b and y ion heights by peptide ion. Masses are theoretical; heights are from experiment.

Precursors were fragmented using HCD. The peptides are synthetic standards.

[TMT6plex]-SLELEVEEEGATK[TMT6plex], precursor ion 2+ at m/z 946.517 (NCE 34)
[1575.832, 0.050] <y12>;[1516.758, 0.050] <b12>;[1462.747, 0.110] <y11>;[1415.710, 0.080] <b11>;[1344.673, 0.100] <b10>;[1333.705, 0.200] <y10>;[1287.652, 0.230] <b9>;[1220.621, 0.280] <y9>;[1158.609, 0.260] <b8>;[1091.578, 0.410] <y8>
[1029.567, 0.350] <b7>;[992.510, 0.420] <y7>;[900.524, 0.450] <b6>;[863.467, 0.360] <y6>;[801.456, 0.990] <b5>;[734.425, 0.340] <y5>;[672.413, 0.470] <b4>;[605.382, 0.640] <y4>;[559.329, 1.000] <b3>;[548.361, 0.170] <y3>
[477.323, 0.460] <y2>;[430.286, 0.360] <b2>;[376.276, 0.510] <y1>;[317.202, 0.470] <b1>

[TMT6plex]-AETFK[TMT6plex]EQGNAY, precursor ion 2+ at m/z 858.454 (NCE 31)
[1415.700, 0.170] <y10>;[1349.747, 0.040] <b8>;[1292.725, 0.030] <b7>;[1286.658, 0.140] <y9>;[1185.610, 0.080] <y8>;[1164.667, 0.060] <b6>;[1038.542, 0.110] <y7>;[1035.624, 0.050] <b5>;[767.917, 0.600] <b10 2+>;[732.398, 1.000] <b9 2+>
[708.354, 0.020] <y10 2+>;[678.366, 0.090] <b4>;[675.377, 0.230] <b8 2+>;[646.866, 0.370] <b7 2+>;[582.837, 0.270] <b6 2+>;[531.298, 0.090] <b3>;[518.316, 0.100] <b5 2+>;[430.250, 0.190] <b2>;[301.207, 0.160] <b1>;[253.118, 0.020] <y2>
[182.081, 0.010] <y1>

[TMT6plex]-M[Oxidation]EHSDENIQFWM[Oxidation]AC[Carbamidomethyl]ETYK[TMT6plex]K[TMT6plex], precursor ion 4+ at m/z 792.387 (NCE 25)
[1476.663, 0.050] <b10>;[1329.594, 0.100] <b9>;[1201.536, 0.150] <b8>;[1097.065, 0.050] <y13 2+>;[1088.452, 0.100] <b7>;[1040.044, 0.100] <y12 2+>;[983.502, 0.850] <y11 2+>;[940.911, 0.050] <b13 2+>;[919.473, 1.000] <y10 2+>;[905.392, 0.150] <b12 2+>
[845.938, 0.900] <y9 2+>;[831.875, 0.100] <b11 2+>;[752.899, 0.550] <y8 2+>;[738.835, 0.550] <b10 2+>;[730.339, 0.050] <b4>;[679.381, 0.550] <y7 2+>;[665.301, 0.950] <b9 2+>;[656.004, 0.100] <y11 3+>;[643.863, 0.300] <y6 2+>;[613.318, 0.100] <y10 3+>
[601.271, 0.750] <b8 2+>;[564.295, 0.100] <y9 3+>;[563.847, 0.100] <y5 2+>;[544.729, 0.800] <b7 2+>;[499.326, 0.050] <y4 2+>;[487.708, 0.150] <b6 2+>;[423.187, 0.100] <b5 2+>;[376.276, 0.050] <y1>

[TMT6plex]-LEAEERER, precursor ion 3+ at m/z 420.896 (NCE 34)
[801.419, 0.050] <b5>;[672.377, 0.300] <b4>;[589.305, 0.030] <y4>;[543.785, 0.100] <b7 2+>;[543.334, 0.230] <b3>;[479.264, 0.080] <b6 2+>;[472.297, 0.310] <b2>;[459.717, 0.070] <y7 2+>;[395.196, 0.280] <y6 2+>;[343.254, 0.140] <b1>
[304.162, 0.080] <y2>;[295.156, 1.000] <y4 2+>;[230.635, 0.180] <y3 2+>;[175.119, 0.420] <y1>

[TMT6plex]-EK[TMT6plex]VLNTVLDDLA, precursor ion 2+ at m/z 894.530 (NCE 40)
[1355.866, 0.020] <b8>;[1242.782, 0.020] <b7>;[1143.714, 0.070] <b6>;[1042.666, 0.100] <b5>;[928.623, 0.050] <b4>;[815.539, 0.090] <b3>;[793.464, 0.250] <b10 2+>;[735.950, 0.180] <b9 2+>;[716.471, 0.110] <b2>;[678.437, 0.080] <b8 2+>
[621.895, 0.330] <b7 2+>;[572.361, 1.000] <b6 2+>;[359.213, 0.060] <b1>;[203.139, 0.030] <y2>

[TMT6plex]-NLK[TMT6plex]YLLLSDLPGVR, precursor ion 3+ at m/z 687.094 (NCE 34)
[1245.720, 0.010] <y11>;[1082.657, 0.020] <y10>;[969.573, 0.070] <y9>;[943.082, 0.030] <b13 2+>;[893.548, 0.030] <b12 2+>;[858.535, 0.030] <y13 2+>;[856.489, 0.100] <y8>;[816.510, 0.130] <b10 2+>;[801.993, 0.030] <y12 2+>;[759.968, 1.000] <b9 2+>
[743.405, 0.120] <y7>;[702.455, 0.080] <b8 2+>;[658.939, 0.270] <b7 2+>;[656.373, 0.040] <y6>;[602.397, 0.390] <b6 2+>;[545.855, 0.430] <b5 2+>;[541.346, 0.680] <y5>;[489.313, 0.170] <b4 2+>;[457.297, 0.030] <b2>;[428.262, 0.100] <y4>
[407.781, 0.110] <b3 2+>;[344.213, 0.040] <b1>;[175.119, 0.140] <y1>

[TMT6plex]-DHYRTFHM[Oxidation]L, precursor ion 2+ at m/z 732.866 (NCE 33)
[1186.595, 0.090] <b7>;[1120.536, 0.230] <y8>;[1049.537, 0.080] <b6>;[983.477, 0.070] <y7>;[801.421, 0.100] <b4>;[667.319, 0.410] <b8 2+>;[664.312, 0.050] <y5>;[645.319, 0.100] <b3>;[593.801, 0.990] <b7 2+>;[563.265, 0.040] <y4>
[560.771, 0.050] <y8 2+>;[482.256, 0.140] <b2>;[416.196, 0.160] <y3>;[345.197, 1.000] <b1>;[279.137, 0.110] <y2>

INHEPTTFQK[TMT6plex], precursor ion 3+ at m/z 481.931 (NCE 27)
[950.551, 0.010] <y6>;[940.452, 0.060] <b8>;[793.384, 0.200] <b7>;[752.450, 0.040] <y4>;[692.336, 0.090] <b6>;[651.403, 0.280] <y3>;[591.289, 0.020] <b5>;[534.759, 0.010] <b9 2+>;[504.334, 1.000] <y2>;[494.236, 0.260] <b4>
[475.779, 0.020] <y6 2+>;[470.730, 0.030] <b8 2+>;[397.196, 0.040] <b7 2+>;[376.729, 0.010] <y4 2+>;[376.276, 0.790] <y1>;[365.193, 0.060] <b3>;[346.672, 0.020] <b6 2+>;[326.205, 0.170] <y3 2+>;[296.148, 0.020] <b5 2+>;[252.671, 0.120] <y2 2+>
[228.134, 0.020] <b2>

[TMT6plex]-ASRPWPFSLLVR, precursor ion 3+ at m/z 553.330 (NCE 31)
[1271.710, 0.030] <b9>;[1114.641, 0.230] <y9>;[831.509, 0.740] <y7>;[742.435, 0.510] <b11 2+>;[734.456, 0.180] <y6>;[692.901, 1.000] <b10 2+>;[636.359, 0.650] <b9 2+>;[635.875, 0.030] <y10 2+>;[587.388, 0.180] <y5>;[579.817, 0.190] <b8 2+>
[557.824, 0.050] <y9 2+>;[544.340, 0.060] <b3>;[536.300, 0.050] <b7 2+>;[500.355, 0.050] <y4>;[416.258, 0.150] <y7 2+>;[414.240, 0.150] <b5 2+>;[387.271, 0.030] <y3>;[321.200, 0.020] <b4 2+>;[301.207, 0.050] <b1>;[274.187, 0.020] <y2>
[272.674, 0.400] <b3 2+>;[175.119, 0.730] <y1>